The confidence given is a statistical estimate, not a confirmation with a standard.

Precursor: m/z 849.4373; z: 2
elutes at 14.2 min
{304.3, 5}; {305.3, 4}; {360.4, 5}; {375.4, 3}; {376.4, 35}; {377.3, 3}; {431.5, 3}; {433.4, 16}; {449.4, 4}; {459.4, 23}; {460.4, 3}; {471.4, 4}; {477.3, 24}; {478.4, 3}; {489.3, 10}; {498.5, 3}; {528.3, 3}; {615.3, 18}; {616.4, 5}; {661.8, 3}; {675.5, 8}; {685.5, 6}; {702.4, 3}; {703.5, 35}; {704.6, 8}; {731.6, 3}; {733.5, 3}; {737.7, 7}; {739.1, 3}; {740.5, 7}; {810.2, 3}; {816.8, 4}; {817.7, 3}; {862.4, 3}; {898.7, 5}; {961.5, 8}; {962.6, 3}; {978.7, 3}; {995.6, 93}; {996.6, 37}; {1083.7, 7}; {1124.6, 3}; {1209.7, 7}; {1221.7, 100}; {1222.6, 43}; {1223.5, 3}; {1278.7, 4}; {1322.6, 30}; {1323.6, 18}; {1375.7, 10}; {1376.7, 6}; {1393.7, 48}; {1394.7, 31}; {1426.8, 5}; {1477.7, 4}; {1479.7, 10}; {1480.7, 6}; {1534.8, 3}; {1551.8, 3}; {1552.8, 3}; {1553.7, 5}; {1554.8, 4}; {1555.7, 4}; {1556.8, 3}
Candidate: [iTRAQ8plex]-ATPEPGPESGQAPR (0.99)
Chemical formula: C65[13C]7H116N21[15N]O25; Calculated mass: 1696.8687 Da; Mass error: -5.1 ppm; Share of listed intensity explained: 68%; Observed mass: 1696.860 Da; Order taken from the database: P5-E8, Q11-A12, P13-R14
Fragment annotation:
- b1, 376.4
- b1 isotope, 377.3
- a2, 449.4
- b2-H2O, 459.4
- y4, 471.4
- b2, 477.3
- b2 isotope, 478.4
- y10-H2O 2+, 489.3
- y10 2+, 498.5
- y5, 528.3
- y6, 615.3
- y6 isotope, 616.4
- a4, 675.5
- b4-H2O, 685.5
- b4, 703.5
- b4 isotope, 704.6
- y10, 995.6
- y10 isotope, 996.6
- b8, 1083.7
- y11, 1124.6
- b10-H2O, 1209.7
- y12, 1221.7
- y12 isotope, 1222.6
- y13, 1322.6
- y13 isotope, 1323.6
- b12, 1426.8

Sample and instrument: The sample analysed here came from Rattus rattus. The sample: material: INS-1E insulinoma cells; strain: INS-1E. Cleaved with trypsin. The measurements used LTQ Orbitrap Velos as the mass spectrometer and CID for fragmentation. The fragment scans are low resolution (about ±0.5 m/z).